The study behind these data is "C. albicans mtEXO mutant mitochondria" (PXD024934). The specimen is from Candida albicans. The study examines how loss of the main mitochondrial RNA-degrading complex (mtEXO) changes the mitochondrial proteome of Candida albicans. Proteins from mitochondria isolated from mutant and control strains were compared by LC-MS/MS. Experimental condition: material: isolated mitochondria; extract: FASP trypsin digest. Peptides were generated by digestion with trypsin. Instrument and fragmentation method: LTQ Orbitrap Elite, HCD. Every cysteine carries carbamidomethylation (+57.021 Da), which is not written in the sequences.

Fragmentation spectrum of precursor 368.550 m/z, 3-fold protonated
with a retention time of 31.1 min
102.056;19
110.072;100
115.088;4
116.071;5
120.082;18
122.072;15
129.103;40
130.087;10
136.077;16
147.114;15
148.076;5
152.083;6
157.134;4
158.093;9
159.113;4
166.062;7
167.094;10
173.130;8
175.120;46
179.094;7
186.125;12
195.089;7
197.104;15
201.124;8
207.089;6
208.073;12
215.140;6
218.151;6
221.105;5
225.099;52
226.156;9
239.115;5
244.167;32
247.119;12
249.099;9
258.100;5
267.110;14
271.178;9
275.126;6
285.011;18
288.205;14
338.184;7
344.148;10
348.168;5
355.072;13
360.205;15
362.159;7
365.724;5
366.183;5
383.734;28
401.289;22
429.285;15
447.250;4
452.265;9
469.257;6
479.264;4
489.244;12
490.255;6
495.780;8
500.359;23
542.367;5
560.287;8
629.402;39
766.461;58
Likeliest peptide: LSHHEVLLR
P(correct): 99%
Also possible: -
Molecular formula: C49H82N16O13
Calculated monoisotopic mass: 1102.6247 Da
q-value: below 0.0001
Protein match: Serine--tRNA ligase, cytoplasmic (SES1, Q9HGT6)
Position in protein: 152-160
Organism: Candida albicans
Observed mass: 1102.628 Da
Order taken from the database: none
Peak annotations:
102.056: imm E
110.072: imm H
158.093: y1-NH3
173.130: a2
175.120: y1
197.104: internal SH-CO
201.124: b2
207.089: internal SH-H2O
225.099: internal SH
239.115: internal HE-CO
249.099: internal HE-H2O
267.110: internal HE
271.178: y2-NH3
275.126: internal HH
288.205: y2
338.184: b3
344.148: internal SHH-H2O
362.159: internal SHH
383.734: y6++
401.289: y3
452.265: y7++
479.264: internal HEVL
495.780: y8++
500.359: y4
629.402: y5
766.461: y6